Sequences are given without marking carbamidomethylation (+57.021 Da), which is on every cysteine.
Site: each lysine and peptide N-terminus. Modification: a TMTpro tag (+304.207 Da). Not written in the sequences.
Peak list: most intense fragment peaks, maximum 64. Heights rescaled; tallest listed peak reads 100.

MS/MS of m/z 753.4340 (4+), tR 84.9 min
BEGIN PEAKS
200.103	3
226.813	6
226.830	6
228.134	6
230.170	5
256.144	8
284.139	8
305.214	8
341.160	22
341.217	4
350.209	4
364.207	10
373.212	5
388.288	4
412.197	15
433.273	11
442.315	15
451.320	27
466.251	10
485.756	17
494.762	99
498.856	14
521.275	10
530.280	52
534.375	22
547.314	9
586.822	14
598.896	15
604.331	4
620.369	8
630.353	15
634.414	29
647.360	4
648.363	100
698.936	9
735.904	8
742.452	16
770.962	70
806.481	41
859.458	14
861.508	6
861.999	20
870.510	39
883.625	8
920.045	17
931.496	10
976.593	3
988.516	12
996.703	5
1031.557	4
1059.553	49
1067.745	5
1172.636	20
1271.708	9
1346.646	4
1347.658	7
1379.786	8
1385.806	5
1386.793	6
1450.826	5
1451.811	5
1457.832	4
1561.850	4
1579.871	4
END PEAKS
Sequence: QGGTPWGALVQAGSEAEALKK, 99%
Modified residues: only the fixed ones
Molecular formula: C116[13C]21H223N29[15N]6O39
Error: -0.0 ppm
Matched intensity: 68%
Protein match: Carbamoyl phosphate synthase small chain (carA, Q6MPJ7)
Organism: Bdellovibrio bacteriovorus
Observed mass: 3009.707 Da
Order not fixed by the main ion series: P5-W6
Marked peaks:
BEGIN PEAKS
200.103	3 internal QA
226.813	6 ?
226.830	6 ?
228.134	6 internal VQ
230.170	5 ?
256.144	8 internal PW-CO
284.139	8 internal PW
305.214	8 tag ion
341.160	22 internal PWG
341.217	4 internal LVQ
350.209	4 ?
364.207	10 ?
373.212	5 ?
388.288	4 ?
412.197	15 internal PWGA
433.273	11 b1
442.315	15 y2(2+)
451.320	27 y1
466.251	10 ?
485.756	17 ?
494.762	99 ?
498.856	14 y3(2+)
521.275	10 ?
530.280	52 ?
534.375	22 y4(2+)
547.314	9 b3
586.822	14 ?
598.896	15 y5(2+)
604.331	4 ?
620.369	8 a4
630.353	15 b4-H2O
634.414	29 y6(2+)
647.360	4 ?
648.363	100 b4
698.936	9 y7(2+)
735.904	8 ?
742.452	16 y8(2+)
770.962	70 y9(2+)
806.481	41 y10(2+)
859.458	14 ?
861.508	6 y11-H2O(2+)
861.999	20 y11-NH3(2+)
870.510	39 y11(2+)
883.625	8 y2
920.045	17 y12(2+)
931.496	10 b6
976.593	3 y13(2+)
988.516	12 b7
996.703	5 y3
1031.557	4 a8
1059.553	49 b8
1067.745	5 y4
1172.636	20 b9
1271.708	9 b10
1346.646	4 ?
1347.658	7 ?
1379.786	8 ?
1385.806	5 ?
1386.793	6 ?
1450.826	5 ?
1451.811	5 ?
1457.832	4 ?
1561.850	4 ?
1579.871	4 ?
END PEAKS

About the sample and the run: Material from Bdellovibrio bacteriovorus HD100 was analysed. Protein digestion was performed with trypsin. Acquisition instrument: Orbitrap Fusion Lumos.